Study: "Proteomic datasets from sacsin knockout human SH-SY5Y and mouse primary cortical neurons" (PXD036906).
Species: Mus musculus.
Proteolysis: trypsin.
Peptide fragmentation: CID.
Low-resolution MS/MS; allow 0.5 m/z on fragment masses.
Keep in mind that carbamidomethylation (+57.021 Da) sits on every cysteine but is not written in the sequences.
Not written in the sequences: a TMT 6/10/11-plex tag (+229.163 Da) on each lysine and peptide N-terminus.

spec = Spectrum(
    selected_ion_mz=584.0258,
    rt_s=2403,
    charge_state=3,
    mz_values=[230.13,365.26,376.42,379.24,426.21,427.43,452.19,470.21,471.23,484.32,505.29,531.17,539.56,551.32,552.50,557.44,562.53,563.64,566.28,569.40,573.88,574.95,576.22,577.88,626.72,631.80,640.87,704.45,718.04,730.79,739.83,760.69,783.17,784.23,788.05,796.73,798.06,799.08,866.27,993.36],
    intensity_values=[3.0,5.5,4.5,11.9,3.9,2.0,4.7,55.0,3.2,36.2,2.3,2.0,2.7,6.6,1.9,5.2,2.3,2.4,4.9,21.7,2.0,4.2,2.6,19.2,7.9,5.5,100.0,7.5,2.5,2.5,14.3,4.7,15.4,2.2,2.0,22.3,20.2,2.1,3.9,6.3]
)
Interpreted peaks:
470.21: y4
783.17: y7
993.36: y9
704.45: y11++
379.24: b3++
484.32: b5++
576.22: b7++
640.87: b8++
739.83: b10++
452.19: y4-H2O
631.80: b8-H2O++
577.88: precursor-H2O+++
471.23: y4 M+1
784.23: y7 M+1
Peptide: LGKPIPSEPTPR
Assignment confidence: 0.99
Alternative assignments: none close
Modifications: only the fixed ones | Elemental formula: C74[13C]8H138N18[15N]2O21 | Precursor error: +0.1 ppm | Share of listed intensity explained: 66% | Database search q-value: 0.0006 | Protein: Zinc finger RNA binding protein 2 (Zfr2, E9Q5M4) | Observed mass: 1749.056 Da | Residues the ladder does not order: G2-K3, P4-I5, P6-S7, P9-T10, P11-R12